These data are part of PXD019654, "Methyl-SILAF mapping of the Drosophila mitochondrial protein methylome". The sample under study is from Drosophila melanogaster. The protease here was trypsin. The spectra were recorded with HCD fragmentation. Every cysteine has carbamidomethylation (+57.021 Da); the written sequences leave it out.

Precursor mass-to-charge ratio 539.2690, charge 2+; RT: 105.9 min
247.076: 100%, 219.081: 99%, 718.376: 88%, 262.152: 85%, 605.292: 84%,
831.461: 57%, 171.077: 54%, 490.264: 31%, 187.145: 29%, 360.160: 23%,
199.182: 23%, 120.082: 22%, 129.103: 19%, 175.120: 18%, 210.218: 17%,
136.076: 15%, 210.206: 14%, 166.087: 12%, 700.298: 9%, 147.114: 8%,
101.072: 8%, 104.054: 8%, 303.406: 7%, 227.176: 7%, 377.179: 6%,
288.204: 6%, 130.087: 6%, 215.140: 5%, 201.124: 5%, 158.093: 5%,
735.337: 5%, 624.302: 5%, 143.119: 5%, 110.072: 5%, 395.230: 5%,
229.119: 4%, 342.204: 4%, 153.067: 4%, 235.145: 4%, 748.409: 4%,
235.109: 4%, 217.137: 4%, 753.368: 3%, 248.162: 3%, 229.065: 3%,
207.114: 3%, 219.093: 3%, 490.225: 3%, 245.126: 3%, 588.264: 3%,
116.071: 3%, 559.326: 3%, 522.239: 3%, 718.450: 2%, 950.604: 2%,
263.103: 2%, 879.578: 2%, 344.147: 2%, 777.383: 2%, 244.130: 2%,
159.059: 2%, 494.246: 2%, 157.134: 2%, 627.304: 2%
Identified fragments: 175.120 [y1+] | 262.152 [y2+] | 377.179 [y3+] | 490.264 [y4+] | 605.292 [y5+] | 718.376 [y6+] | 831.461 [y7+] | 247.076 [b2+] | 360.160 [b3+] | 158.093 [y1-NH3+] | 245.126 [y2-NH3+] | 229.065 [b2-H2O+] | 219.081 [a2+] | 199.182 [int LI-CO] | 201.124 [int ID-CO] | 227.176 [int LI] | 229.119 [int ID] | 342.204 [int LID] | 344.147 [int DLD] | 104.054 [imm(M)]
First choice: DMLIDLDSR (confident, 99%)
Modified residues: none
Formula: C44H76N12O17S
Error: +5.8 ppm
Share of listed intensity explained: 67%
Bond coverage: 7 of 8
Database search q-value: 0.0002
Protein match: Small ribosomal subunit protein mS25 (mRpS25, Q9VY28)
Residues the ladder does not order: D1-M2